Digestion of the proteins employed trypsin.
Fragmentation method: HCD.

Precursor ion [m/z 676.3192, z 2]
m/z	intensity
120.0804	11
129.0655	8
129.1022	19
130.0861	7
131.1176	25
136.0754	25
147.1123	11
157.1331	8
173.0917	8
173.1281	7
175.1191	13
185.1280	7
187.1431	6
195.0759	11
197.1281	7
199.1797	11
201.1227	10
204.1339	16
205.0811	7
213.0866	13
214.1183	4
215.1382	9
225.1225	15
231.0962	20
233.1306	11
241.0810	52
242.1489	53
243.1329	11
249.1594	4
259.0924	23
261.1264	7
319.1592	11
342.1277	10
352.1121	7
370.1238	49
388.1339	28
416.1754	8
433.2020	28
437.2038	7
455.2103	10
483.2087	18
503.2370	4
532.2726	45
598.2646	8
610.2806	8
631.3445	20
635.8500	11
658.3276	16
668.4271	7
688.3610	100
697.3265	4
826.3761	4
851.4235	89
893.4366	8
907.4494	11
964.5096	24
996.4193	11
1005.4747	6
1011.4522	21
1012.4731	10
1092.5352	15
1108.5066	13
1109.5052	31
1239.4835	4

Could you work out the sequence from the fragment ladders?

The precursor ion (m/z 676.3192, charge 2+) has a neutral mass of 1350.624 Da.

y series, reading in from the C-terminus, initial value water plus a proton (19.018):
y1 147.1123: +128.0945 = K
y2 204.1339: +57.0216 = G
y3 319.1592: +115.0253 = D
y4 433.2020: +114.0428 = N
y5 532.2726: +99.0706 = V
y6 631.3445: +99.0719 = V
y7 688.3610: +57.0165 = G
y8 851.4235: +163.0625 = Y
y9 964.5096: +113.0861 = L/I
Intact peptide (MH+) less the final y ion: 387.12 = a gap, not read here

Here is the b series, read from the N-terminus and starting from a proton (1.007):
b2 259.0924: +258.0851 = possibly E + E
b3 388.1339: +129.0415 = E

Combined: (258.0851 Da)ELYGVVNDGK. These steps give only the mass of each gap. I and L are not distinguished.

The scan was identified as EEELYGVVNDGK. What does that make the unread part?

EE accounts for the 258.0851 gap (calc. 258.085).
Peptide mass: 1350.630 Da (calculated).

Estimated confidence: confident
Peak annotations: [(129.1022, "y1-H2O"), (130.0861, "y1-NH3"), (136.0754, "immonium Y"), (147.1123, "y1"), (204.1339, "y2"), (214.1183, "int VN"), (215.1382, "int EL-CO"), (225.1225, "int EL-H2O"), (231.0962, "a2"), (241.0810, "b2-H2O"), (243.1329, "int EL"), (259.0924, "b2"), (319.1592, "y3"), (370.1238, "b3-H2O"), (388.1339, "b3"), (416.1754, "y4-NH3"), (433.2020, "y4"), (483.2087, "b4-H2O"), (532.2726, "y5"), (631.3445, "y6"), (688.3610, "y7"), (851.4235, "y8"), (964.5096, "y9")]